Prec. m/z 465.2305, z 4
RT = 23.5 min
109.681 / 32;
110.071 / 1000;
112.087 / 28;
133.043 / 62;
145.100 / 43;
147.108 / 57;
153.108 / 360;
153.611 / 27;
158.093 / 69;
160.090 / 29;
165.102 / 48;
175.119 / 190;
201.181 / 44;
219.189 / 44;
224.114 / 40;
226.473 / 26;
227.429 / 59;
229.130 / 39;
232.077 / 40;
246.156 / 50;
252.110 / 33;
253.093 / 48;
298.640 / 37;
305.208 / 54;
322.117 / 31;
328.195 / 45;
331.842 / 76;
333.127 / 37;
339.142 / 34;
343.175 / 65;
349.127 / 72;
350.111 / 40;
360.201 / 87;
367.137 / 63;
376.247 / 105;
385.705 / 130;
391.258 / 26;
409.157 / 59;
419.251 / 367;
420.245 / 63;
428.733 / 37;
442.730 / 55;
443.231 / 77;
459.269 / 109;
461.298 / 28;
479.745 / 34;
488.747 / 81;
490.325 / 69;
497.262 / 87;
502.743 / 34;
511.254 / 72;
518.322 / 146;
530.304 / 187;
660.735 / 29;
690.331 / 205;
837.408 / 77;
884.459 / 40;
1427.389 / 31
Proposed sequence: (itraq8)-NVHDNHFC(cam)AVNAR, almost certain, 99%
Chemical formula: C71[13C]7H120N27[15N]O23S; Bond coverage: 12 of 12; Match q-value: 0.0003; Observed mass: 1856.893 Da
Assigned peaks:
ion	m/z
y1	175.119
y2	246.156
y3	360.201
y4	459.269
y5	530.304
y6	690.331
y7	837.408
b1	419.251
b2	518.322
b3(2+)	328.195
b4(2+)	385.705
b5	884.459
b5(2+)	442.730
b6(2+)	511.254
y1-17	158.093
y2-17	229.130
y3-17	343.175
b6-17(2+)	502.743
a1	391.258
a2	490.325
internal-NH-28	224.114
internal-C(cam)A	232.077
internal-NH	252.110
internal-HD	253.093
internal-HDN	367.137
imm H	110.071
imm R-17	112.087
imm C(cam)	133.043

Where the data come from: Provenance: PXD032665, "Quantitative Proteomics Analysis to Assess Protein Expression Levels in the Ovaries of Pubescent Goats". Taxonomy: Capra hircus. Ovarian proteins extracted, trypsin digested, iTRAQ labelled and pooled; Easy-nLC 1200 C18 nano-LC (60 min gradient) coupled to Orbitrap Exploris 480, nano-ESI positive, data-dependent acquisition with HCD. Conditions of this sample: strain: Anhui white goat; material: ovary; itraq mix: prepubertal and pubertal ovaries. Protein digestion was performed with trypsin.